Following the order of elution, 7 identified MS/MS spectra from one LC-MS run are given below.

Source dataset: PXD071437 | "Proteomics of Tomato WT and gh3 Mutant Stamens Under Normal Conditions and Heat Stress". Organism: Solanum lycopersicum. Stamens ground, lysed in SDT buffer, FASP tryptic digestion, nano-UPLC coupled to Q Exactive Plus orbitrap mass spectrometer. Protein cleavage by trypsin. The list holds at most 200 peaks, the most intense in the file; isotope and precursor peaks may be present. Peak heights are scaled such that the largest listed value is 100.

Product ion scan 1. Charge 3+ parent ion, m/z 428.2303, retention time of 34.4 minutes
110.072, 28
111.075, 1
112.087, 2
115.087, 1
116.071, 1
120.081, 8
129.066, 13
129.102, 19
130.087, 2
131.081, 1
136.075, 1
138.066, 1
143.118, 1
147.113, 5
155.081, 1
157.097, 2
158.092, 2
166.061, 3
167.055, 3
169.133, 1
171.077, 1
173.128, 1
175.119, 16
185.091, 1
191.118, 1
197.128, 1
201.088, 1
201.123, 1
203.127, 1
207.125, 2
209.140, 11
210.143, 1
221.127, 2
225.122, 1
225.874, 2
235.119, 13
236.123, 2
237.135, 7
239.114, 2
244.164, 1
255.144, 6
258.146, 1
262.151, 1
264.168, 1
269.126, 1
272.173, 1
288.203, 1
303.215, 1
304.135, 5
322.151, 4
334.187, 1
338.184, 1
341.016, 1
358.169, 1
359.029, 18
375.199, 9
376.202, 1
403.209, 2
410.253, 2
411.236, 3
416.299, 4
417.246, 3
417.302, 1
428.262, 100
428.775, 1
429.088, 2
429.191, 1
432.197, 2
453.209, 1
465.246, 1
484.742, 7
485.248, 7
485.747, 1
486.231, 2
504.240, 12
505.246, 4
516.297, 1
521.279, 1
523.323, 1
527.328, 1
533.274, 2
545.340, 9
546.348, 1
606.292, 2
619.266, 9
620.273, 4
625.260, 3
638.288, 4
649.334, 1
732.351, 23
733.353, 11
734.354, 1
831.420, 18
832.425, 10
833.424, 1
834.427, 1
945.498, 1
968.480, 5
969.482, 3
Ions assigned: H immonium 110.072, H immonium iso1 111.075, R-NH3 immonium 112.087, y1-H2O 129.102, y1-NH3 130.087, y1 147.113, b2 239.114, y4-H2O++ 264.168, y2 303.215, b3 338.184, y3 416.299, y3 iso1 417.302, b4 453.209, y4-H2O 527.328, y4 545.340, y4 iso1 546.348, b6 625.260, y8 945.498
Rank 1: HTVDDGLELRK
Match confidence: 99%
PTMs: none
Precursor error: +1.1 ppm
Share of listed intensity explained: 17%

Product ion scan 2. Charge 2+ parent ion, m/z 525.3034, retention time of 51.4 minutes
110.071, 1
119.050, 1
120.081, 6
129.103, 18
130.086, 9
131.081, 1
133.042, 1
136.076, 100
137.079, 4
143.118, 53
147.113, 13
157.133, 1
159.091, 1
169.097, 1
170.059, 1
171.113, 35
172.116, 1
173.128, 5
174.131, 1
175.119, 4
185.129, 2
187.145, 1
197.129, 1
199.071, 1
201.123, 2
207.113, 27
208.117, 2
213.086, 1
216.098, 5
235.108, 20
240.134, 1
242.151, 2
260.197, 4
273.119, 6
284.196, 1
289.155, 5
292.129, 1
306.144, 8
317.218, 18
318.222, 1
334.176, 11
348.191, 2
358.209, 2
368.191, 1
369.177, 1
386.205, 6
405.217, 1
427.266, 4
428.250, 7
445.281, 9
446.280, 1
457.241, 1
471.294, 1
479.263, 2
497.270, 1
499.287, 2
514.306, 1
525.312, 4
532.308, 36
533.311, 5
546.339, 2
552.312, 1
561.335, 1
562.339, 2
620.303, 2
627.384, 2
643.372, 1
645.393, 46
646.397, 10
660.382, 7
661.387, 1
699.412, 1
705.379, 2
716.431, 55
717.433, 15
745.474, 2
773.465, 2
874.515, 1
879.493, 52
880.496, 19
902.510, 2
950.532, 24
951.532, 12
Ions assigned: y1-H2O 129.103, y1-NH3 130.086, Y immonium 136.076, Y immonium iso1 137.079, a2 143.118, y1 147.113, AL-CO internal 157.133, b2 171.113, b2 iso1 172.116, LS-CO internal 173.128, LS-CO internal iso1 174.131, AL internal 185.129, LS internal 201.123, AY-CO internal 207.113, AY-CO internal iso1 208.117, SQ internal 216.098, AY internal 235.108, y2 260.197, SQG internal 273.119, AYA internal 306.144, y3 317.218, y3 iso1 318.222, b3 334.176, YAL internal 348.191, LSQG internal 386.205, b4 405.217, y4-H2O 427.266, y4-NH3 428.250, y4 445.281, y4 iso1 446.280, y5 532.308, y5 iso1 533.311, y6-H2O 627.384, y6 645.393, y6 iso1 646.397, y7 716.431, y7 iso1 717.433, y8 879.493, y8 iso1 880.496, y9 950.532, y9 iso1 951.532
Rank 1: VAYALSQGLK
Match confidence: 99%
PTMs: none
Precursor error: +0.5 ppm
Share of listed intensity explained: 89%

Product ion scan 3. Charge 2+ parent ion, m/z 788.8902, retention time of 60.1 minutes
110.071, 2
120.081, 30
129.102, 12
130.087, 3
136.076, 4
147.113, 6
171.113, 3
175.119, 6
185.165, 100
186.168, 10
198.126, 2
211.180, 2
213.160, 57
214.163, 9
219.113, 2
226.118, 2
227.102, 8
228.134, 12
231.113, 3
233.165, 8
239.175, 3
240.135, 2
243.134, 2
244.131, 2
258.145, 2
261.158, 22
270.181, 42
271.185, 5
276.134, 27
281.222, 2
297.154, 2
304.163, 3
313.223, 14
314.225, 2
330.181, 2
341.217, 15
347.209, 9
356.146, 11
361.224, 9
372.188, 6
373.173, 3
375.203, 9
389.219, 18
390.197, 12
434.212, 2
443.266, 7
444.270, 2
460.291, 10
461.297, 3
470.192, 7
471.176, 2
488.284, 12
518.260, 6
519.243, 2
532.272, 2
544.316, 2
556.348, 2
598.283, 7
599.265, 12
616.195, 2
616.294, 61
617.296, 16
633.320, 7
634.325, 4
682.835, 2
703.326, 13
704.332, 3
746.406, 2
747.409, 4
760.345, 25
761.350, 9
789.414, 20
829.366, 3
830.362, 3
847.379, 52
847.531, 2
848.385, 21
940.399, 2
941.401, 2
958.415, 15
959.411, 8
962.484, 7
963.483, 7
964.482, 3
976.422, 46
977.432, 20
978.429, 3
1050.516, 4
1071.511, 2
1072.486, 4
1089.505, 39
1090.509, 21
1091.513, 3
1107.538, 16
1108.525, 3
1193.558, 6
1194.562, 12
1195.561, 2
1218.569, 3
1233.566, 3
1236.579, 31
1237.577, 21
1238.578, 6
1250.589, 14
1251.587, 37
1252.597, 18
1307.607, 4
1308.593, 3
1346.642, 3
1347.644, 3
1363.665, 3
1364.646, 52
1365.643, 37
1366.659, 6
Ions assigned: F immonium 120.081, y1-H2O 129.102, y1-NH3 130.087, y1 147.113, a2 185.165, a2 iso1 186.168, b2 213.160, b2 iso1 214.163, AF internal 219.113, PE internal 227.102, VGA internal 228.134, LE internal 243.134, y2-NH3 244.131, y2 261.158, b3 270.181, b3 iso1 271.185, GAF internal 276.134, a4 313.223, a4 iso1 314.225, b4 341.217, PEE internal 356.146, y3-H2O 372.188, y3-NH3 373.173, VGAF internal 375.203, GAFL internal 389.219, y3 390.197, a5 460.291, a5 iso1 461.297, PEEN internal 470.192, b5 488.284, y4 519.243, y5-H2O 598.283, y5-NH3 599.265, y5 616.294, y5 iso1 617.296, y6 703.326, y6 iso1 704.332, y7 760.345, y7 iso1 761.350, y8-H2O 829.366, y8 847.379, y8 iso1 848.385, y9-H2O 958.415, y9-H2O iso1 959.411, y9 976.422, y9 iso1 977.432, y9 iso2 978.429, y10-H2O 1071.511, y10-NH3 1072.486, y10 1089.505, y10 iso1 1090.509, y10 iso2 1091.513, y11-H2O 1218.569, y11 1236.579, y11 iso1 1237.577, y11 iso2 1238.578, y12 1307.607, y13-H2O 1346.642, y13-H2O iso1 1347.644, y13 1364.646, y13 iso1 1365.643
Rank 1: IVGAFLESGSPEENK
Match confidence: 90%
PTMs: none
Precursor error: -7.7 ppm
Share of listed intensity explained: 78%

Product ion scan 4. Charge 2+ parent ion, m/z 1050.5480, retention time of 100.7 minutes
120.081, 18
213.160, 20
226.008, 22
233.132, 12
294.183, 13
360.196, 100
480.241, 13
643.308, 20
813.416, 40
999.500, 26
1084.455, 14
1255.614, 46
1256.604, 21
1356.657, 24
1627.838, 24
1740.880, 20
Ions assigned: F immonium 120.081, b2 213.160, y2 294.183, b3 360.196, y4 480.241, y5 643.308, y7 813.416, y8 999.500, y11 1255.614, y12 1356.657, y16 1740.880
Rank 1: IVM(+15.99)IGTLTGAQWGIYDAFK
Match confidence: 99%
PTMs: oxidation on M3
Precursor error: +2.5 ppm
Share of listed intensity explained: 79%

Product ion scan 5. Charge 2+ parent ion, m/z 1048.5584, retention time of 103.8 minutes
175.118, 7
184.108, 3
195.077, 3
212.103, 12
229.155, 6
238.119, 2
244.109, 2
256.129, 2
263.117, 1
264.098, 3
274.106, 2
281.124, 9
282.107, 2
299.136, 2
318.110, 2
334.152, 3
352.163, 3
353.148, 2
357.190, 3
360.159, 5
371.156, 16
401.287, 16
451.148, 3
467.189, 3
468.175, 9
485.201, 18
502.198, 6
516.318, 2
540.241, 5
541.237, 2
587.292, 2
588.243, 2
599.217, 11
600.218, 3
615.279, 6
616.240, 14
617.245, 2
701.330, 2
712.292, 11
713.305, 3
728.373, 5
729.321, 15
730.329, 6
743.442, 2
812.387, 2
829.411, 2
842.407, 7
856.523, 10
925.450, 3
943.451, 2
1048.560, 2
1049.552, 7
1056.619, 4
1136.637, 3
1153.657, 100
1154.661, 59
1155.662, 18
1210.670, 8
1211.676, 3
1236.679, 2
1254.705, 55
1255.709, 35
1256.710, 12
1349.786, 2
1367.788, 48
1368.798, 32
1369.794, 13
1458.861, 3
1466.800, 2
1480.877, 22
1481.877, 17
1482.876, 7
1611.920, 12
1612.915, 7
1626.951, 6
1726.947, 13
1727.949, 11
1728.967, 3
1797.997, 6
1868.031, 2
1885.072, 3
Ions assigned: y1 175.118, a2 184.108, b2-NH3 195.077, b2 212.103, PSA-H2O internal 238.119, PSA internal 256.129, SAD internal 274.106, b3-H2O 281.124, b3-NH3 282.107, b3 299.136, ADM internal 318.110, b4-H2O 352.163, b4-NH3 353.148, DML internal 360.159, PSAD internal 371.156, y3 401.287, b5-H2O 467.189, b5-NH3 468.175, b5 485.201, PSADM internal 502.198, y4 516.318, a6 588.243, b6-NH3 599.217, b6-NH3 iso1 600.218, PSADML internal 615.279, b6 616.240, b6 iso1 617.245, a7 701.330, b7-NH3 712.292, b7 729.321, b7 iso1 730.329, y6 743.442, b8 842.407, y7 856.523, b9-H2O 925.450, b9 943.451, p++ 1048.560, y9 1056.619, y10-NH3 1136.637, y10 1153.657, y10 iso1 1154.661, y10 iso2 1155.662, y11-H2O 1236.679, y11 1254.705, y11 iso1 1255.709, y11 iso2 1256.710, y12-H2O 1349.786, y12 1367.788, y12 iso1 1368.798, y12 iso2 1369.794, y13 1480.877, y13 iso1 1481.877, y13 iso2 1482.876, y14 1611.920, y14 iso1 1612.915, y15 1726.947, y15 iso1 1727.949, y16 1797.997
Rank 1: NPSADMLLTPAELNLDLIR
Match confidence: 99%
PTMs: none
Precursor error: +1.9 ppm
Share of listed intensity explained: 90%

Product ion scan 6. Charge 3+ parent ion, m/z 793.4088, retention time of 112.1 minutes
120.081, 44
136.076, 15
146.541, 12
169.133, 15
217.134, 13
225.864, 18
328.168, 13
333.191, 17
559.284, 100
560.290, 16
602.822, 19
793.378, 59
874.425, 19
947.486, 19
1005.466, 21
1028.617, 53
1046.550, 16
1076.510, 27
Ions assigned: F immonium 120.081, a2 169.133, y2 333.191, y4 559.284, y4 iso1 560.290, y7 874.425, y8 1005.466, y9 1076.510
Rank 1: VPFLDKEFINVAMSIDPEWK
Match confidence: 90%
PTMs: none
Precursor error: +0.7 ppm
Share of listed intensity explained: 52%

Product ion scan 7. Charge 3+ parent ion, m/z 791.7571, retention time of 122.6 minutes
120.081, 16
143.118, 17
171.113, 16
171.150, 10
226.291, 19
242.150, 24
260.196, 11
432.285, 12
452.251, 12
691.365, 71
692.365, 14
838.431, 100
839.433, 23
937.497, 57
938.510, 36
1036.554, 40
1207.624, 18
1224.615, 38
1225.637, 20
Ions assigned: F immonium 120.081, a2 143.118, b2 171.113, b3 242.150, y2 260.196, y4 432.285, b5-NH3 452.251, y7 691.365, y7 iso1 692.365, y8 838.431, y8 iso1 839.433, y9 937.497, y10 1036.554, b12 1224.615
Rank 1: GIALNLENENVGIVVFGSDTAIK
Match confidence: 90%
PTMs: none
Precursor error: -3.9 ppm
Share of listed intensity explained: 81%